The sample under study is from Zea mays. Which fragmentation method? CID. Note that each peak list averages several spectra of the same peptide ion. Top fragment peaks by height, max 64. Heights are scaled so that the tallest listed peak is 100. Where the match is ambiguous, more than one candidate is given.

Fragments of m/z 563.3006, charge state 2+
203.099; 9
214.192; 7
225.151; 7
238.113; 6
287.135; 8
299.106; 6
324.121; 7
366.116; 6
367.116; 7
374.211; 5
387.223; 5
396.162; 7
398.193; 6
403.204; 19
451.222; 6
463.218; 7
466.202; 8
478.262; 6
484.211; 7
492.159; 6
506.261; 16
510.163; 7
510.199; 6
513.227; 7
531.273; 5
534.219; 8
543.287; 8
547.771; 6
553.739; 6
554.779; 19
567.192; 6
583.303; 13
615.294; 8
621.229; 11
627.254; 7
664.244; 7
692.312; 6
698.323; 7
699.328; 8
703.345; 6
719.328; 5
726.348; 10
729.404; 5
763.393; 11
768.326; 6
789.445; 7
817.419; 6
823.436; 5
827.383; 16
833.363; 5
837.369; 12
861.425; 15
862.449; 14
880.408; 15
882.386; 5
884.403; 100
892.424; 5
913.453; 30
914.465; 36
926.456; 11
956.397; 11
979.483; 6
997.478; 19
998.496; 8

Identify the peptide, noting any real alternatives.
1) KIWDSYSVK | very high

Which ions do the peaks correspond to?
a2 = 214.192, b2-NH3 = 225.151, y4-H2O = 478.262, b4 = 543.287, precursor-NH3 2+ = 554.779, y5 = 583.303, y6 = 698.323, b7 = 880.408, y7 = 884.403, b8 = 979.483, y8 = 997.478, y8 13C = 998.496

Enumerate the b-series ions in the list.
b4, b7 and b8.

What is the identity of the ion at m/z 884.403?
It is y7 at m/z 884.403: the last 7 residues (WDSYSVK), charge 1+.

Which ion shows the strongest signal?
mz=884.403; ion=y7; description=the last 7 residues (WDSYSVK), charge 1+